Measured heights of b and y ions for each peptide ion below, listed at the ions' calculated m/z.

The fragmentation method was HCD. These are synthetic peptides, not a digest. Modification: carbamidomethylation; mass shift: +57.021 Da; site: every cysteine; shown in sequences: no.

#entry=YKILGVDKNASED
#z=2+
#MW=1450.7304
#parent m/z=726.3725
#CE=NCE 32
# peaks
134.045 / 50 (y1)
263.087 / 60 (y2)
292.166 / 999 (b2)
350.119 / 50 (y3)
405.250 / 869 (b3)
518.334 / 240 (b4)
551.816 / 50 (b10²⁺)
575.355 / 60 (b5)
595.332 / 60 (b11²⁺)
644.841 / 180 (y12²⁺)
659.854 / 90 (b12²⁺)
663.294 / 190 (y6)
674.424 / 140 (b6)
778.321 / 250 (y7)
789.451 / 50 (b7)
877.390 / 130 (y8)
934.411 / 789 (y9)
1047.495 / 679 (y10)
1102.625 / 60 (b10)
1160.579 / 579 (y11)
1189.658 / 80 (b11)
//

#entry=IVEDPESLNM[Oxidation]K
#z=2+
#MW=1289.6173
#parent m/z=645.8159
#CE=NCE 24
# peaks
147.113 / 20 (y1)
213.160 / 879 (b2)
294.148 / 30 (y2)
342.202 / 140 (b3)
408.191 / 110 (y3)
417.705 / 210 (y7²⁺)
457.229 / 250 (b4)
475.218 / 40 (y8²⁺)
521.275 / 40 (y4)
539.740 / 110 (y9²⁺)
589.274 / 100 (y10²⁺)
608.307 / 110 (y5)
683.325 / 20 (b6)
737.350 / 30 (y6)
834.403 / 769 (y7)
883.441 / 20 (b8)
949.430 / 370 (y8)
997.484 / 10 (b9)
1078.472 / 999 (y9)
1144.519 / 10 (b10)
1177.541 / 90 (y10)
//

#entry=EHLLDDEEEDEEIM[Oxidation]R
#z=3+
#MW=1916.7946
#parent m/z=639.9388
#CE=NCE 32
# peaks
175.119 / 539 (y1)
267.109 / 709 (b2)
322.154 / 679 (y2)
380.193 / 999 (b3)
435.238 / 759 (y3)
491.212 / 40 (b8²⁺)
493.277 / 300 (b4)
564.281 / 839 (y4)
598.243 / 30 (y9²⁺)
608.304 / 310 (b5)
693.324 / 569 (y5)
723.331 / 729 (b6)
808.351 / 919 (y6)
852.373 / 859 (b7)
937.393 / 450 (y7)
981.416 / 589 (b8)
1066.436 / 90 (y8)
1110.459 / 110 (b9)
1225.485 / 120 (b10)
1483.571 / 50 (b12)
//